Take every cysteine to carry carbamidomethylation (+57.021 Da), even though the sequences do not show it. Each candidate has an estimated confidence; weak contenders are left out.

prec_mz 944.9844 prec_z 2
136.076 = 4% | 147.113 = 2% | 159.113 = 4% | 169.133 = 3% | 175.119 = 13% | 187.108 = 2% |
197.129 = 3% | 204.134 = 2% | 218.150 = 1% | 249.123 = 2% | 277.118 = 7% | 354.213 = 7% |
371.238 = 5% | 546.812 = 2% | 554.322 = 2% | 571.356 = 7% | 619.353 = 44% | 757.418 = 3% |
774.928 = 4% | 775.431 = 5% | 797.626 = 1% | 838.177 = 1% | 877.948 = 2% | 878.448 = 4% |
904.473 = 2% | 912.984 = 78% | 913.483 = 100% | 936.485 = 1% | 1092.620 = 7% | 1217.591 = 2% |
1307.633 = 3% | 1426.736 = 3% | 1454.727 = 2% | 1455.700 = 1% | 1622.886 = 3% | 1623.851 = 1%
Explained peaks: y1 175.12, y3 371.24, y5 571.36, y7 757.42, y12 2+ 619.35, b2 277.12, y3-NH3 354.21, y10-NH3 1092.62, y10-NH3 2+ 546.81, b14-CH4SO 1454.73, a2 249.12, precursor-CH4SO 2+ 912.98, precursor-CH4SO 2+ iso1 913.48
Sequence: FELM(ox)DGAPVRGESIPVR
Estimated probability: 90%
Share of listed intensity explained: 83%; Backbone bonds with an ion: 6 of 16; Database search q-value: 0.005; From protein: Vacuolar protein sorting-associated protein 26A (VPS26A, Q9FJD0); Measured neutral mass: 1887.954 Da; Order taken from the database: F1-E2, L3-D5, G6-R10, G11-E12, S13-I14, P15-V16

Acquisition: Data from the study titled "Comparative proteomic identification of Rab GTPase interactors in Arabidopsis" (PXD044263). The sample derives from Arabidopsis thaliana. Sample details: strain: Col-0; material: roots; treatment: naphthyl acetic acid; dose: 5 µM; time: 3 days after treatment (17 days growth); medium: 0.3x Murashige and Skoog, 1% sucrose, liquid; extract: anti-GFP co-immunoprecipitation of crosslinked microsomes. Digest: trypsin. Measured on Q Exactive.